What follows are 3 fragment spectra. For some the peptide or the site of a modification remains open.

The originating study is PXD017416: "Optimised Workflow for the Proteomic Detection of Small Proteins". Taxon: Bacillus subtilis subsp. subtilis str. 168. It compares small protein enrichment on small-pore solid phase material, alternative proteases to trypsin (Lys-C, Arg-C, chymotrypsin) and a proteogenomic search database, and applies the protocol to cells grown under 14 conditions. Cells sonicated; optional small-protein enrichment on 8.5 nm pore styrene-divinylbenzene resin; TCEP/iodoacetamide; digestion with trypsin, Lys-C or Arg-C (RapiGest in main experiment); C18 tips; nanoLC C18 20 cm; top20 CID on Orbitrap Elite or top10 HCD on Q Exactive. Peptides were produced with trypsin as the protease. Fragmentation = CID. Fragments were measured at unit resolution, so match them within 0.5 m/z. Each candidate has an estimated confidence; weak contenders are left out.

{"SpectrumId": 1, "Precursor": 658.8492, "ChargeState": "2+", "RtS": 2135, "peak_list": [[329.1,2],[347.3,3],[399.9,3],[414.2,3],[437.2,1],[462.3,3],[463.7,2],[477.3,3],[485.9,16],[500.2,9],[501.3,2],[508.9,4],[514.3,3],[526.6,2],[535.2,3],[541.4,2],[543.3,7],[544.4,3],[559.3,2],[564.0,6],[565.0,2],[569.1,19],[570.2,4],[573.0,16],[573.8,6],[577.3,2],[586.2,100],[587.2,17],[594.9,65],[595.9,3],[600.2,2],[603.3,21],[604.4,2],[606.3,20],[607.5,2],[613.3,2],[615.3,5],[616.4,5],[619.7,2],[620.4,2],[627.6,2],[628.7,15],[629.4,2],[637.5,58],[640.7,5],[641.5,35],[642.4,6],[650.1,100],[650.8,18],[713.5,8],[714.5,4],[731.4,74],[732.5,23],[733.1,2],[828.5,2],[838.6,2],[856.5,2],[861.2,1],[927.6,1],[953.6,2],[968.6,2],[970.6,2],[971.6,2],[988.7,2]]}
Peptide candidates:
  [+43.0058]-ERAADIRDVTK, probability 0.50
Observed mass: 1315.684 Da
Ions assigned:
347.3,y3
462.3,y4
485.9,b8^2 or y9-H2O^2
569.1,b5-NH3
570.2,b5-NH3 13C
573.0,y10^2
586.2,b5
587.2,b5 13C
650.1,prec-H2O^2
650.8,prec-NH3^2
713.5,y6-H2O
731.4,y6
732.5,y6 13C
828.5,y7-H2O
953.6,b8-NH3
988.7,y9

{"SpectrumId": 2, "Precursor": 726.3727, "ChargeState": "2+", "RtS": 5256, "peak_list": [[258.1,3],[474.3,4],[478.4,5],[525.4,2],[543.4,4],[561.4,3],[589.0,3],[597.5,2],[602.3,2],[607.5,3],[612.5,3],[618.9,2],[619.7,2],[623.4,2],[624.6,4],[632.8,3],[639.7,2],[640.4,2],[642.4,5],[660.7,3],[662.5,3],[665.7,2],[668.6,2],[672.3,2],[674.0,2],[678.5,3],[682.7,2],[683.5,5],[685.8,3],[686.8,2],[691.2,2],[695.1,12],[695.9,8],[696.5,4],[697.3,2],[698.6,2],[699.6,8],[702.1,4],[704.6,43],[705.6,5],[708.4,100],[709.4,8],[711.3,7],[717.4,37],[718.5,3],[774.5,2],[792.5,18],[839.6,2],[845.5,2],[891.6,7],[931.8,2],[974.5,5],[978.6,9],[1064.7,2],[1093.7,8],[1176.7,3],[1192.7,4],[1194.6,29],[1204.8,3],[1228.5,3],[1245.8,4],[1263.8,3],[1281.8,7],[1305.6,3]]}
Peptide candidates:
  [+57.0215]-ISTDSVNAEFALK, probability 0.85
Formula: C63H102N16O23
Mass error: +0.3 ppm
Observed mass: 1450.731 Da
Residues the ladder does not order: F10-A11
Ions assigned:
258.1,b2
474.3,b4
478.4,y4
543.4,b5-H2O
561.4,b5
607.5,y5
642.4,b6-H2O
678.5,y6
717.4,prec-H2O^2
792.5,y7
845.5,b8
891.6,y8
974.5,b9
978.6,y9
1093.7,y10
1176.7,y11-H2O
1192.7,b11
1194.6,y11
1281.8,y12
1305.6,b12

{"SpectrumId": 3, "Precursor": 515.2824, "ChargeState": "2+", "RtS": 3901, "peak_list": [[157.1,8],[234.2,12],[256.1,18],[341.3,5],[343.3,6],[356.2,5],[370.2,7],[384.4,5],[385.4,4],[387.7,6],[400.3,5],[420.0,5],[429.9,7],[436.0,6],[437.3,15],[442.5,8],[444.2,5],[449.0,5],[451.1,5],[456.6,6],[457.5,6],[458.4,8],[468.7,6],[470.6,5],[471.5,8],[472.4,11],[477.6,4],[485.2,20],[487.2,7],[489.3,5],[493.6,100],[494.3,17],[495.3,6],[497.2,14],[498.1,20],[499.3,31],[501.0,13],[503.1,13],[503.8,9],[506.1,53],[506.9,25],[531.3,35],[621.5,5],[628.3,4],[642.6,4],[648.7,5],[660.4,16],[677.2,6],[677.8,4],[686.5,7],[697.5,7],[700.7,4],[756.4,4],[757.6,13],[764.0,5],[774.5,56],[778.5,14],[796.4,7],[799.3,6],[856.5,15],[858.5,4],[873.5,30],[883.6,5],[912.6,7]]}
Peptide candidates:
  [+43.0058]-LVNEPTVSK, probability 0.85
Formula: C44H76N12O16
Mass error: +0.0 ppm
Observed mass: 1028.550 Da
Residues the ladder does not order: P5-T6
Ions assigned:
157.1,b1
234.2,y2
256.1,b2
370.2,b3
387.7,y7^2
437.3,y8^2
499.3,b4
506.1,prec-H2O^2
531.3,y5
660.4,y6
697.5,b6
756.4,y7-H2O
774.5,y7
778.5,b7-H2O
796.4,b7
856.5,y8-NH3
873.5,y8
883.6,b8